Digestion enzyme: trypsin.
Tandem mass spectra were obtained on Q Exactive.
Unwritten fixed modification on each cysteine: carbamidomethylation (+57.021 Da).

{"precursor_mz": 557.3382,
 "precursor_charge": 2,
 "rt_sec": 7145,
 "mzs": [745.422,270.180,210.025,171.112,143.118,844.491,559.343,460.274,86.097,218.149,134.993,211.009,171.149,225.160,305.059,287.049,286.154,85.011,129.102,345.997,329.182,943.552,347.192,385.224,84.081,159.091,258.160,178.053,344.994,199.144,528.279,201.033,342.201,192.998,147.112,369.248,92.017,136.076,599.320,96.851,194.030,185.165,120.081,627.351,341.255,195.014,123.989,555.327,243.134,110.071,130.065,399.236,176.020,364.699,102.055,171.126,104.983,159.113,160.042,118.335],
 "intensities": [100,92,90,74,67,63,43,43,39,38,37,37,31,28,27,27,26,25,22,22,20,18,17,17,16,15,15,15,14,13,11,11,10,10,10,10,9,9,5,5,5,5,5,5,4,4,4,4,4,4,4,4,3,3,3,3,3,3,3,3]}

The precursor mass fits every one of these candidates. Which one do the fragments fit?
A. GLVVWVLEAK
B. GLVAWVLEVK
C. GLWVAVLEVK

GLVVWVLEAK (A). b and y ions matched in the spectrum: 12 for A, 5 for B and 3 for C.

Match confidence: 99%
Fragment matches: y1 +K at 147.112, y2 +A at 218.149, y3 +E at 347.192, y4 +L at 460.274, y5 +V at 559.343, y6 +W at 745.422, y7 +V at 844.491, y8 +V at 943.552, b2 +GL at 171.112, b3 +V at 270.180, b4 +V at 369.248, b5 +W at 555.327, y1-H2O at 129.102, y3-H2O at 329.182, y6-NH3++ at 364.699, a2 at 143.118, a4 at 341.255, internal-VV-CO at 171.149, internal-VV at 199.144, internal-LE at 243.134, internal-VW-CO at 258.160, internal-VW at 286.154, internal-VLE at 342.201, internal-VVW at 385.224, internal-WVL at 399.236, internal-WVLE at 528.279, imm. K-NH3 at 84.081, imm. L/I at 86.097, imm. E at 102.055, imm. W at 159.091